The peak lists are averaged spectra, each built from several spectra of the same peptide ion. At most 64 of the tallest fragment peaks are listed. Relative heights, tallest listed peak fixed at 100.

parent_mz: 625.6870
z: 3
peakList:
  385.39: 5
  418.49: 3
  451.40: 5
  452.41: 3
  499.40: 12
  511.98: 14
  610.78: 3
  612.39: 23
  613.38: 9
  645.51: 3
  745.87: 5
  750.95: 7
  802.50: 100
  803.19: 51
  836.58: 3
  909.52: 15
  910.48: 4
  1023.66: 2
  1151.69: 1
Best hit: [iTRAQ8plex]-C[Carbamidomethyl]PFEAIQIINLPR (0.90)
Elemental formula: C78[13C]7H139N22[15N]O22S
Monoisotopic mass: 1874.0391 Da
Organism: Arabidopsis thaliana
Order not shown by the fragments: C1-A5, Q7-I8, P12-R13
Explained peaks: {"y3": 385.39, "y7-H2O^2": 418.49, "y4": 499.40, "b6^2": 511.98, "y5": 612.39, "y5+i": 613.38, "b10^2": 745.87, "b11^2": 802.50, "y7-NH3": 836.58, "b5": 909.52, "b5+i": 910.48}

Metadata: Organism: Arabidopsis thaliana. MS2 fragmentation method: CID. Fragments were measured at unit resolution, so match them within 0.5 m/z.